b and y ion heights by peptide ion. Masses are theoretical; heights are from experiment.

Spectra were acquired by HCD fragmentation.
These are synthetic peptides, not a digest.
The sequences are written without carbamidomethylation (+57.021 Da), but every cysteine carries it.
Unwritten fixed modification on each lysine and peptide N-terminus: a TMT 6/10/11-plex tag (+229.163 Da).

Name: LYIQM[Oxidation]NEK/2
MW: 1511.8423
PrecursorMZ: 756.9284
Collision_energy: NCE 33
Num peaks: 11
343.254 100 b1
376.276 83 y1
505.318 25 y2
506.318 100 b2
619.402 58 b3
747.460 50 b4
766.397 17 y4
894.455 33 y5
1007.539 17 y6
1137.581 8 b7
1170.603 25 y7

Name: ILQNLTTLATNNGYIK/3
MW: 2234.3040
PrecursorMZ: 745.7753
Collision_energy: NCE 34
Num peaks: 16
376.276 100 y1
456.338 13 b2
489.360 60 y2
584.397 16 b3
652.423 13 y3
698.440 36 b4
709.445 34 y4
811.524 20 b5
823.488 24 y5
912.572 16 b6
937.530 13 y6
1013.619 20 b7
1038.578 9 y7
1109.615 9 y8
1126.703 13 b8
1197.740 13 b9

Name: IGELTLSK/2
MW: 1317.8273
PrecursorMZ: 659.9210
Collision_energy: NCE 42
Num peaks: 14
343.254 53 b1
376.276 48 y1
400.276 28 b2
463.308 67 y2
529.318 100 b3
576.392 38 y3
642.402 41 b4
677.440 33 y4
743.450 41 b5
790.524 19 y5
856.534 12 b6
919.566 4 y6
943.566 7 b7
976.588 26 y7

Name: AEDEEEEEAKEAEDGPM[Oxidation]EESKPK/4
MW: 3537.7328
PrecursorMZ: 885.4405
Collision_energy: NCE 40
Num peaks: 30
301.207 17 b1
376.276 17 y1
415.797 8 y3++
430.250 15 b2
459.313 22 y4++
473.328 100 y2
523.834 14 y5++
545.277 48 b3
588.355 8 y6++
674.319 17 b4
710.400 1 y8++
738.910 5 y9++
803.362 21 b5
809.896 19 b10++
830.586 4 y3
874.417 22 b11++
909.936 12 b12++
917.618 11 y4
932.405 18 b6
960.985 3 y13++
974.457 12 b13++
1031.971 46 b14++
1046.661 5 y5
1055.162 2 b22+++
1060.481 15 b15++
1061.447 19 b7
1175.704 3 y6
1190.490 18 b8
1261.527 12 b9
1582.239 3 b22++

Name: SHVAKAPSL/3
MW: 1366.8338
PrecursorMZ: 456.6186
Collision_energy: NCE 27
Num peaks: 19
132.102 2 y1
219.134 4 y2
227.634 7 b2++
277.168 12 b3++
312.687 11 b4++
316.187 38 y3
387.224 8 y4
408.263 2 y6++
454.261 37 b2
457.797 5 y7++
491.316 39 b5++
526.327 10 y8++
526.834 100 b6++
553.330 3 b3
618.877 5 b8++
624.367 1 b4
744.482 9 y5
815.519 12 y6
914.587 1 y7

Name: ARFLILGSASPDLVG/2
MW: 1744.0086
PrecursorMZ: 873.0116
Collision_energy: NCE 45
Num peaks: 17
175.108 13 y2
301.207 21 b1
457.308 30 b2
500.829 43 b7++
544.345 100 b8++
579.863 32 b9++
604.377 9 b3
623.379 21 b10++
717.461 23 b4
729.419 21 b12++
830.545 32 b5
943.629 8 b6
1000.651 17 b7
1087.682 21 b8
1158.720 8 b9
1245.752 5 b10
1457.831 22 b12

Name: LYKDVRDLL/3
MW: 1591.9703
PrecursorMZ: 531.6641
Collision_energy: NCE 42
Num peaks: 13
132.102 5 y1
245.186 2 y2
343.254 15 b1
432.291 10 b3++
489.805 100 b4++
506.318 4 b2
516.314 3 y4
539.339 9 b5++
544.337 1 y7++
615.382 55 y5
617.390 3 b6++
625.869 7 y8++
730.409 3 y6

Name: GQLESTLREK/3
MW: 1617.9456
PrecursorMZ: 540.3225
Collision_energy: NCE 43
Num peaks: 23
253.163 12 y2++
287.192 30 b1
376.276 65 y1
387.755 12 y4++
415.250 100 b2
438.279 5 y5++
481.795 47 y6++
505.318 70 y2
528.334 65 b3
546.317 7 y7++
557.825 10 b8++
602.859 6 y8++
622.346 3 b9++
657.377 47 b4
661.419 2 y3
666.888 6 y9++
744.409 19 b5
845.457 14 b6
875.551 1 y5
958.541 4 b7
962.583 4 y6
1091.626 4 y7
1204.710 2 y8

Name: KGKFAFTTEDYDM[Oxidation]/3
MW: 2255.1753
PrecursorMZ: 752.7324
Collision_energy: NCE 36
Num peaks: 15
166.053 52 y1
281.080 43 y2
294.218 3 b1++
444.144 5 y3
501.357 8 b3++
574.892 10 b4++
587.428 5 b1
610.410 19 b5++
683.944 29 b6++
734.468 20 b7++
784.992 12 b8++
849.513 17 b9++
907.027 100 b10++
988.558 3 b11++
1046.072 18 b12++

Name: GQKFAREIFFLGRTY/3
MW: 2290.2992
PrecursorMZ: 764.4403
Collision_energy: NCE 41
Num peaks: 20
182.081 100 y1
283.129 63 y2
287.192 42 b1
386.758 16 b3++
415.250 36 b2
460.292 36 b4++
495.810 30 b5++
496.251 24 y4
573.861 36 b6++
609.336 33 y5
638.382 34 b7++
694.924 33 b8++
756.404 25 y6
768.459 69 b9++
841.993 51 b10++
898.535 33 b11++
903.472 30 y7
927.046 36 b12++
1016.556 25 y8
1145.599 16 y9